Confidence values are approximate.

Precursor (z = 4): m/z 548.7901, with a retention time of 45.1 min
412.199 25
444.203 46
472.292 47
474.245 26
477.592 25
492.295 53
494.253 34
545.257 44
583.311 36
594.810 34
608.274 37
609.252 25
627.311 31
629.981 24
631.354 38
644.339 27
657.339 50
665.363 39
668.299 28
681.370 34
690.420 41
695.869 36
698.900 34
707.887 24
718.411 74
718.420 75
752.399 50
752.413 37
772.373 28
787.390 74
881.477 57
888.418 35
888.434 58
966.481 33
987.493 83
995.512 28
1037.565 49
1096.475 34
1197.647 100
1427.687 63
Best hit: KIVVDYYNPLVTEITHC(+57.02)K
Confidence: 90%
Modifications: carbamidomethylation on C17 | Theoretical neutral mass: 2191.1347 Da | Error: -1.6 ppm | Explained intensity: 38% | Order not shown by the fragments: K1-Y6, P9-L10, E13-I14, H16-K18
Fragment annotation: 444.20 y3; 545.26 y4; 787.39 y6; 888.42 y7; 987.49 y8; 494.25 y8²⁺; 1197.65 y10; 718.41 b6; 881.48 b7; 995.51 b8; 594.81 b10-NH3²⁺; 690.42 a6

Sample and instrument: The sample material stems from Chryseobacterium nematophagum. Protease for the digest: trypsin. The peptides were measured on timsTOF HT.